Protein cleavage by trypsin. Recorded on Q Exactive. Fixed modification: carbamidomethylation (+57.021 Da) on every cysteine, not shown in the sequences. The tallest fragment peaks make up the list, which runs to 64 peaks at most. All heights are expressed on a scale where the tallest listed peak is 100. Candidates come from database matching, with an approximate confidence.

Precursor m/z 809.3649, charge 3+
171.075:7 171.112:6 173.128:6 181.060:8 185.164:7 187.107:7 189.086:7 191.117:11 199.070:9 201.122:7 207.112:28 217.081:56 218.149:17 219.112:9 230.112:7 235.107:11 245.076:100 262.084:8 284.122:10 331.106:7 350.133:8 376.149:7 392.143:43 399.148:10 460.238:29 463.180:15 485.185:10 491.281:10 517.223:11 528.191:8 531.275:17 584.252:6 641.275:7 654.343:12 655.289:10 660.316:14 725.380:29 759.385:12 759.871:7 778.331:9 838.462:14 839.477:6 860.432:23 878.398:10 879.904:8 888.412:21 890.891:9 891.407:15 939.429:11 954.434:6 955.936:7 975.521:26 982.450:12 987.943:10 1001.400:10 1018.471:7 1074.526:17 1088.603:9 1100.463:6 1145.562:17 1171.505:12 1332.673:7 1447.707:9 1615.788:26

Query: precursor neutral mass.
Mass (neutral) 2425.073 Da, computed as (m/z − 1.00728) × 3.

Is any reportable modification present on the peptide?
No, none.

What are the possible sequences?
  DEFASTCPADDEIHIAYSSVAK (0.99)

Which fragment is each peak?
245.076 (b2), 217.081 (a2), 392.143 (b3), 725.380 (y7), 207.112 (AY-CO internal), 975.521 (y9), 1615.788 (y15), 888.412 (y16^2), 218.149 (y2), 463.180 (b4), 838.462 (y8), 982.450 (y18^2), 654.343 (y6), 235.107 (AY internal), 191.117 (FA-CO internal), 491.281 (y5), 399.148 (PADD internal), 284.122 (PAD internal), 1088.603 (y10), 219.112 (FA internal), 1447.707 (y13), 879.904 (y16-NH3^2), 262.084 (TC internal), 528.191 (PADDE internal), 201.122 (y2-NH3), 641.275 (PADDEI internal), 189.086 (ST internal), 171.075 (ST-H2O internal), 1332.673 (y12), 187.107 (SV internal), 759.871 (y14^2), 171.112 (VA internal)

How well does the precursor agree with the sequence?
m/z (calc) = 809.3654; error = -0.6 ppm.

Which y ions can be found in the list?
y2, y5, y6, y7, y8, y9, y10, y12, y13, y14, y15, y16 and y18.

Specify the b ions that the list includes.
b2, b3 and b4.

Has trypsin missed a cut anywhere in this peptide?
None.